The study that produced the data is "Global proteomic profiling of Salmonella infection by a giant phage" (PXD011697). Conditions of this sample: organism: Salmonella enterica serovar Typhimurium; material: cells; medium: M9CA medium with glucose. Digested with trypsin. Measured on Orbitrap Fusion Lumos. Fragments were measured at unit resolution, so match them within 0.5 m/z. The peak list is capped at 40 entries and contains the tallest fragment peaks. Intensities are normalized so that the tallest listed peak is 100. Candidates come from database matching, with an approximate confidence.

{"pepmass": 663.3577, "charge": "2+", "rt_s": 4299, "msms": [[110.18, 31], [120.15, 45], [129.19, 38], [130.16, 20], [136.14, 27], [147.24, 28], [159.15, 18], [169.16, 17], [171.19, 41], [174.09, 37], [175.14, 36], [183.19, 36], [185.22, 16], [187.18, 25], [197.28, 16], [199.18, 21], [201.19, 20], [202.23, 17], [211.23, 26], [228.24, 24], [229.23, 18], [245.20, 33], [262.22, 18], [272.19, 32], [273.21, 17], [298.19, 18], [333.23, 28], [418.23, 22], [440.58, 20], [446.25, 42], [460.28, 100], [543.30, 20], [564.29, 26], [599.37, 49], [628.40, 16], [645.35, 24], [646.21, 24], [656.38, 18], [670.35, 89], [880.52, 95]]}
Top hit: LGGW(+31.99)PLPLPTDK
Estimated probability: 90%
Monoisotopic mass: 1324.7027 Da | Error: -1.4 ppm | Explained intensity: 44% | Backbone bonds with an ion: 8 of 11 | Measured neutral mass: 1324.701 Da | Residues the ladder does not order: L1-G2, P7-L8, P9-T10
Matched peaks: 147.24 y1; 262.22 y2; 460.28 y4; 670.35 y6; 880.52 y8; 171.19 b2; 228.24 b3; 446.25 b4; 543.30 b5; 656.38 b6; 129.19 y1-H2O; 418.23 a4; 628.40 a6